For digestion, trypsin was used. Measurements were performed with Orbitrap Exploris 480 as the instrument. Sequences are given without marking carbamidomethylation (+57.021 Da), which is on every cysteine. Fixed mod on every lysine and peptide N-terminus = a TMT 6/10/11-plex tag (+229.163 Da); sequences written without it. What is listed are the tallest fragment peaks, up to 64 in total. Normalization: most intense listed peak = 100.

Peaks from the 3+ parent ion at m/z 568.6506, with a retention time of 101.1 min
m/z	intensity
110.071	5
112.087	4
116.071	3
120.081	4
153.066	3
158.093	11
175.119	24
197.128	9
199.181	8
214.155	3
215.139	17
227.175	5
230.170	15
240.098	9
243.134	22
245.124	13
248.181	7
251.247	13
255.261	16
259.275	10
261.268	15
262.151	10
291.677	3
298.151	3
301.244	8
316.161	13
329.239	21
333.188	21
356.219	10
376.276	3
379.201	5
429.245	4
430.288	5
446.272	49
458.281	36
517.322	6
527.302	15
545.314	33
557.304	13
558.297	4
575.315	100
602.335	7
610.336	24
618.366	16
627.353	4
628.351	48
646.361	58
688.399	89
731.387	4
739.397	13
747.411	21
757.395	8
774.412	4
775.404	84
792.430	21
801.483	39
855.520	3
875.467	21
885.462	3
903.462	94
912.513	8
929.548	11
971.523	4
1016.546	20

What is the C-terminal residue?
Arginine (R)

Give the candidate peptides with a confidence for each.
VESTEQLIEIASR
ID confidence: almost certain

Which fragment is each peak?
y5 575.32
b6 903.46
y6 688.40
b5 775.40
b4 646.36
y4 446.27
b4-H2O 628.35
y7 801.48
b2 458.28
b3 545.31
y1 175.12
internal IE 243.13
a6 875.47
a5 747.41
y3 333.19
b1 329.24
b7 1016.55
internal IE-CO 215.14
a4 618.37
b3-H2O 527.30
cleaved tag 230.17
y5-H2O 557.30
y2-NH3 245.12
y3-NH3 316.16
y1-NH3 158.09
y8 929.55
internal LIE 356.22
y2 262.15
y8-NH3 912.51
a1 301.24
internal LI-CO 199.18
b5-H2O 757.40
a3 517.32
a2 430.29
internal LI 227.18
y4-NH3 429.25
imm. R-NH3 112.09

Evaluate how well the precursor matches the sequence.
The m/z should be 568.6507 in theory, so the error is -0.3 ppm.

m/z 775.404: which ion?
The identity of the m/z 775.404 peak is b5: the first 5 residues (VESTE), charge 1+.

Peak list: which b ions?
b1, b2, b3, b4, b5, b6 and b7.

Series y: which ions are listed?
y1, y2, y3, y4, y5, y6, y7 and y8.